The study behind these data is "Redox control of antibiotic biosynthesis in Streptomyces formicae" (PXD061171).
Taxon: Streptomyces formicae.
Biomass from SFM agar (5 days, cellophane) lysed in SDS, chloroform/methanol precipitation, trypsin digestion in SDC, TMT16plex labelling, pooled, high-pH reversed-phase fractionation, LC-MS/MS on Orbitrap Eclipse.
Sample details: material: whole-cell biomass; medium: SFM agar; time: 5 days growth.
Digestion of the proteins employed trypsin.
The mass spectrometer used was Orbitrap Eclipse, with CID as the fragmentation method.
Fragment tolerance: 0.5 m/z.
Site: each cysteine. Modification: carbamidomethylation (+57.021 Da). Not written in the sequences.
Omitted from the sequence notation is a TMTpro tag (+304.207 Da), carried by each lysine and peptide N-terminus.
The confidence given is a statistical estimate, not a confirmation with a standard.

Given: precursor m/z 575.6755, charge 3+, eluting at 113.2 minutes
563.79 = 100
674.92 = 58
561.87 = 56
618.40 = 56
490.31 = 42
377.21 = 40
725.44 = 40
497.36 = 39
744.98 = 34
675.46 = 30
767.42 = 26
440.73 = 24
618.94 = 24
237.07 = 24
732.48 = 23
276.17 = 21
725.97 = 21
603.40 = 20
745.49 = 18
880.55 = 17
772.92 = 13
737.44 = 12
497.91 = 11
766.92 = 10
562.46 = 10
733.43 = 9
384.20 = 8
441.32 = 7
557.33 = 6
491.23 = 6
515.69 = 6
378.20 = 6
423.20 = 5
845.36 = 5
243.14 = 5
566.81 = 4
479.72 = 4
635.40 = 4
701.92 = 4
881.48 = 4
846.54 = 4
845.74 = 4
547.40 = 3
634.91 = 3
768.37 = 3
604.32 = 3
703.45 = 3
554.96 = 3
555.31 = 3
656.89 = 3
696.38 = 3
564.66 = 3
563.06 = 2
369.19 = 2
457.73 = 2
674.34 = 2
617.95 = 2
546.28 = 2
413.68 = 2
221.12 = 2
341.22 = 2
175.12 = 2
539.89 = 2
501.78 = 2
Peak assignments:
y1 +R: 175.12
y2 +T: 276.17
y3 +T: 377.21
y4 +I: 490.31
y5 +L: 603.40
y6 +E: 732.48
b3 +VYE: 696.38
b4 +A: 767.42
b5 +L: 880.55
b5++: 440.73
b6++ +L: 497.36
b7++ +E: 561.87
b8++ +L: 618.40
b9++ +I: 674.92
b10++ +T: 725.44
b11-H2O++: 766.92
y3 isotope: 378.20
y4 isotope: 491.23
y5 isotope: 604.32
y6 isotope: 733.43
b4 isotope: 768.37
b5 isotope: 881.48
Best match: VYEALLELITTR
How sure: very high
Close rivals: none
Chemical formula: C73[13C]7H134N16[15N]2O23
Precursor error: +0.1 ppm
Bonds covered: 9 of 11
Observed mass: 1724.005 Da
Residues the ladder does not order: V1-E3